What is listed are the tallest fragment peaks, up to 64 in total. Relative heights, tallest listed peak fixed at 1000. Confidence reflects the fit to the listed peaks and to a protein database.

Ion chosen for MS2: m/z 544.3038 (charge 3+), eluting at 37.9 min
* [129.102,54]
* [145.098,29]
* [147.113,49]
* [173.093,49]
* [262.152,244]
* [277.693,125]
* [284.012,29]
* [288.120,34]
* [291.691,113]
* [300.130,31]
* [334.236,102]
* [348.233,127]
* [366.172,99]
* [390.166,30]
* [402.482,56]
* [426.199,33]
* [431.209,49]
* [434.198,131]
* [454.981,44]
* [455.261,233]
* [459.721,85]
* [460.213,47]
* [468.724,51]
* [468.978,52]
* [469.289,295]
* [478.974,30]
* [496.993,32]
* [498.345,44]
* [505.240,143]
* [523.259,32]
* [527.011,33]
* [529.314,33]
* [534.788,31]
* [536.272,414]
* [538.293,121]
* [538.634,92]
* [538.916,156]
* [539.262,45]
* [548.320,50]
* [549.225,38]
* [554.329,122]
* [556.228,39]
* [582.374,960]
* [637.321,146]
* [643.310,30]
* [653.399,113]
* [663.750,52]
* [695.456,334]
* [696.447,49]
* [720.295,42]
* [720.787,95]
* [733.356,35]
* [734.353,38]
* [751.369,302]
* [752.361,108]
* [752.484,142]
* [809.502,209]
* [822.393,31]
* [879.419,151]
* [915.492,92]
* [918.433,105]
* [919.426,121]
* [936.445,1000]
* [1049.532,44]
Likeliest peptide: LRAQILGGANTPYEK
Certainty: 99%
PTMs: none | Precursor error: +3.5 ppm | Intensity explained: 66% | Bond coverage: 9 of 14 | Protein match: Ubiquitin-conjugating enzyme E2 T (UBE2T, Q9NPD8) | Position in protein: 34-48 | Measured neutral mass: 1629.890 Da | Order taken from the database: L1-Q4, P12-E14
Annotation: 936.445: y9, 582.374: b5, 536.272: y4, 695.456: b6, 751.369: y6, 469.289: b4, 809.502: b8, 879.419: y8, 637.321: y5, 752.484: b7, 348.233: b6++, 919.426: y9-NH3, 538.293: p-H2O+++, 291.691: b5++, 918.433: y9-H2O, 538.634: p-NH3+++, 459.721: y9-H2O++, 129.102: y1-H2O, 468.724: y9++, 548.320: b11++, 147.113: y1, 431.209: y8-H2O++, 460.213: y9-NH3++, 1049.532: y10, 733.356: y6-H2O, 822.393: y7, 300.130: internal GGAN, 390.166: internal PYE

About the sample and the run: Taxon: Homo sapiens. Fragmented using HCD.